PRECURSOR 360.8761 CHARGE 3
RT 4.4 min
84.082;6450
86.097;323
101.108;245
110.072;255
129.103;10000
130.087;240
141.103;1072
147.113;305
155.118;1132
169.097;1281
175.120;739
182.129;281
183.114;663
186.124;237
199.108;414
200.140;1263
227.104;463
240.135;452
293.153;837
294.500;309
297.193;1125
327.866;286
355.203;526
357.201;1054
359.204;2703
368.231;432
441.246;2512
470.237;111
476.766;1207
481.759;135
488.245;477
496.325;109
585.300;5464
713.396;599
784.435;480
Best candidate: KAPAKPEPSR, probability 0.99
Elemental formula: C47H81N15O14; Backbone bonds with an ion: 8 of 9; Observed mass: 1079.606 Da
Fragment matches: [(175.120, "y1"), (359.204, "y3"), (488.245, "y4"), (585.300, "y5"), (293.153, "y5++"), (713.396, "y6"), (357.201, "y6++"), (784.435, "y7"), (441.246, "y8++"), (294.500, "y8+++"), (476.766, "y9++"), (200.140, "b2"), (297.193, "b3"), (368.231, "b4"), (496.325, "b5"), (470.237, "y4-H2O"), (182.129, "b2-H2O"), (183.114, "b2-NH3"), (101.108, "a1"), (355.203, "parent-NH3+++"), (141.103, "int. AP-CO"), (169.097, "int. AP"), (199.108, "int. PE-CO"), (227.104, "int. PE"), (240.135, "int. APA"), (84.082, "imm. K-NH3")]

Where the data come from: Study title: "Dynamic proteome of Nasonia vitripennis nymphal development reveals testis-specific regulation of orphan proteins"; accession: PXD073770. Sample origin: Nasonia vitripennis. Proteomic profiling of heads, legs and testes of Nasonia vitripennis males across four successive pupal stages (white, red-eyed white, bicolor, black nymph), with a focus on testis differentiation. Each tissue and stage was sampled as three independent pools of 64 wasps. Proteins were cut into peptides with trypsin. Instrument: Q Exactive HF.